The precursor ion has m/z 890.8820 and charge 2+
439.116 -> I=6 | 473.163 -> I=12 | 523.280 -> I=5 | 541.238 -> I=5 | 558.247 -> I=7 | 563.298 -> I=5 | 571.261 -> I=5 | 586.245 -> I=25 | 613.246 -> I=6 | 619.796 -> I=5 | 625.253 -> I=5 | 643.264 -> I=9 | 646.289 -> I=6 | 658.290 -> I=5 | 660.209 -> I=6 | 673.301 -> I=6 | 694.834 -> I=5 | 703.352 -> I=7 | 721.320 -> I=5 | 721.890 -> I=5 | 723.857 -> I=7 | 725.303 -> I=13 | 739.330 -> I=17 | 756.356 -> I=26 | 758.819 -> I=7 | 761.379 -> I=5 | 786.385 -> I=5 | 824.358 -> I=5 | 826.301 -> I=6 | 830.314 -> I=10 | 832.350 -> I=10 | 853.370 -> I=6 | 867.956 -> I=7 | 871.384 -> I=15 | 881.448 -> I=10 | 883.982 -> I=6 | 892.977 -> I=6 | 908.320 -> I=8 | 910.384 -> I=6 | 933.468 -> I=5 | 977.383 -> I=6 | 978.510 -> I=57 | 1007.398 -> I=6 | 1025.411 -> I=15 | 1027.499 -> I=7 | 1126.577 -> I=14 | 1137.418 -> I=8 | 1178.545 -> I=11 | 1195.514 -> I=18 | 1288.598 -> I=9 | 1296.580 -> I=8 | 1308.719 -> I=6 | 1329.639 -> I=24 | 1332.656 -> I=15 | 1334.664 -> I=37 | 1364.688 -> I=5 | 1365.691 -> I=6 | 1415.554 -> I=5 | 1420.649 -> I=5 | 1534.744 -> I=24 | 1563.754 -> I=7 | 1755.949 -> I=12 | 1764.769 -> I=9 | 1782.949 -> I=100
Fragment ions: b7 = 756.36 | b5 = 586.25 | y11 = 1195.51 | b7-NH3 = 739.33 | y9 = 1025.41 | b8 = 871.38 | y6 = 725.30 | b4 = 473.16 | b6 = 643.26 | y9-H2O = 1007.40 | y7 = 853.37 | y8 = 910.38 | b13 = 1415.55 | b6-H2O = 625.25
Best hit: DNQDLGLDGQEDDFTV (confidence 99%)
Chemical formula: C73H109N19O33; Theoretical neutral mass: 1779.7435 Da; Precursor error: +3.3 ppm; Matched intensity: 24%; Bond coverage: 8 of 15; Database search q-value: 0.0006; Source protein: Serglycin (SRGN, A0A0B8RT48); Protein positions: 136-151; Organism: Sus scrofa; Observed mass: 1779.749 Da; Specificity: one end was not made by the enzyme

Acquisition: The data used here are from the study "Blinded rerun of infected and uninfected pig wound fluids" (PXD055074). The sample was sourced from Sus scrofa domesticus. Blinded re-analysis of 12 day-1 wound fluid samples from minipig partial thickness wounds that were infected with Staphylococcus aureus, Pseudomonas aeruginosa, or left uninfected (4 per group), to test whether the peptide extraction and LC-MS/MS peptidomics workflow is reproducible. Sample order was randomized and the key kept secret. Sample details: material: wound fluid from dressing; time: 24 hours post infection (day 1); extract: endogenous peptides (30 kDa filtrate). The digesting enzyme was trypsin. The instrument in this experiment was timsTOF HT.